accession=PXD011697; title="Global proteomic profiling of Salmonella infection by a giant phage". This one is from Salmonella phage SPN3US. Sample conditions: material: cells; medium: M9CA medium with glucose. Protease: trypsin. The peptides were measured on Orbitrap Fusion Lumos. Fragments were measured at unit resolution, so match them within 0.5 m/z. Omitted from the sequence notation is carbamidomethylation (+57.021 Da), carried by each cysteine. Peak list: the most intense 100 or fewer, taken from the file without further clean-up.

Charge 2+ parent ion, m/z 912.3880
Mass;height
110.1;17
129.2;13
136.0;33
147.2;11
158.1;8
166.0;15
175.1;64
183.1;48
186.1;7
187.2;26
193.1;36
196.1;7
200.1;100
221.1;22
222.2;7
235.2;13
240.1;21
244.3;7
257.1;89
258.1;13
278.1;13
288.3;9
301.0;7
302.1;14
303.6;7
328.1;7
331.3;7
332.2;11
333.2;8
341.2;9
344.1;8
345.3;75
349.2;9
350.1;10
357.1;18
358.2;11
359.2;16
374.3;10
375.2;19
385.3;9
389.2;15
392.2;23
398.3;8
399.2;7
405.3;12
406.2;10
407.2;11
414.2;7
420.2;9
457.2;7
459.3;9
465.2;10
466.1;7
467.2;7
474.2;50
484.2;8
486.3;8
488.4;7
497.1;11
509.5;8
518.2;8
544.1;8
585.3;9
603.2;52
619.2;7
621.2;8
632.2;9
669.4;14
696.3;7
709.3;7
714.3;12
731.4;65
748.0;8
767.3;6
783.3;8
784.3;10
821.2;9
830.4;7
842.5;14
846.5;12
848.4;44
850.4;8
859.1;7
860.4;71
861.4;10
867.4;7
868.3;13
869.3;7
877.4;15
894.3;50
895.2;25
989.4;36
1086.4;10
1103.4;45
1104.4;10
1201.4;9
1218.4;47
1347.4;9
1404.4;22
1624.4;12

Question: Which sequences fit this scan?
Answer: AQGYGEDNEEQEEGLR - 99%

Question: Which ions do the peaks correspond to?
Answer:
- immonium Y, 136.0
- y1-NH3, 158.1
- y1, 175.1
- b2-NH3, 183.1
- b2, 200.1
- b3-NH3, 240.1
- b3, 257.1
- y2, 288.3
- y3-NH3, 328.1
- y3, 345.3
- a4, 392.2
- b4, 420.2
- y4-NH3, 457.2
- y4, 474.2
- y8-H2O++, 486.3
- y5-H2O, 585.3
- y5, 603.2
- y6-NH3, 714.3
- y6, 731.4
- y13++, 784.3
- y7, 860.4
- y7 isotope, 861.4
- y8, 989.4
- y9-NH3, 1086.4
- y9, 1103.4
- y9 isotope, 1104.4
- y10, 1218.4
- y11, 1347.4
- y12, 1404.4

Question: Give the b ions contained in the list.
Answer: b2, b3 and b4.